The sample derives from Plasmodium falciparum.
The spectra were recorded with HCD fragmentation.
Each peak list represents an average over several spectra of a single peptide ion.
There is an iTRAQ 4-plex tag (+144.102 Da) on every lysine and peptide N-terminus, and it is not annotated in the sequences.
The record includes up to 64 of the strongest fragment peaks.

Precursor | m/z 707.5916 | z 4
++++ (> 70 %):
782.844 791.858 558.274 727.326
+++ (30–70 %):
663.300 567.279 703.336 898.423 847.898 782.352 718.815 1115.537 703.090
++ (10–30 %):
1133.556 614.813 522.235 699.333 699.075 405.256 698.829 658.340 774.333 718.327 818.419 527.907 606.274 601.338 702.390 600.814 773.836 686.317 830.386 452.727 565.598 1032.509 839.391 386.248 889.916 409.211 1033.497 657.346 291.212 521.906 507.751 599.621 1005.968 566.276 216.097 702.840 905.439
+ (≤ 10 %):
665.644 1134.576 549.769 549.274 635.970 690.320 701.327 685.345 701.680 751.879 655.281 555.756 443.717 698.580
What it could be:
1. QITNTDSQTIQQNTNSDHHDNK: 0.99
Modified residues: only the fixed ones; Bond coverage: 14 of 21
Fragment ions: [(216.097, "internal TN"), (291.212, "y1"), (386.248, "b2"), (405.256, "y2"), (527.907, "y12+++"), (555.756, "y8++"), (565.598, "y13+++"), (601.338, "b4"), (606.274, "y9++"), (657.346, "y4"), (663.300, "y10++"), (685.345, "b5-NH3"), (702.390, "b5"), (703.090, "precursor-H2O++++"), (703.336, "precursor-NH3++++"), (718.327, "y11-H2O++"), (718.815, "y11-NH3++"), (727.326, "y11++"), (782.352, "y12-H2O++"), (782.844, "y12-NH3++"), (839.391, "y13-NH3++"), (847.898, "y13++"), (889.916, "y14-NH3++"), (898.423, "y14++"), (1005.968, "y16++"), (1032.509, "b8"), (1033.497, "b8 isotope"), (1115.537, "b9-H2O"), (1133.556, "b9"), (1134.576, "b9 isotope")]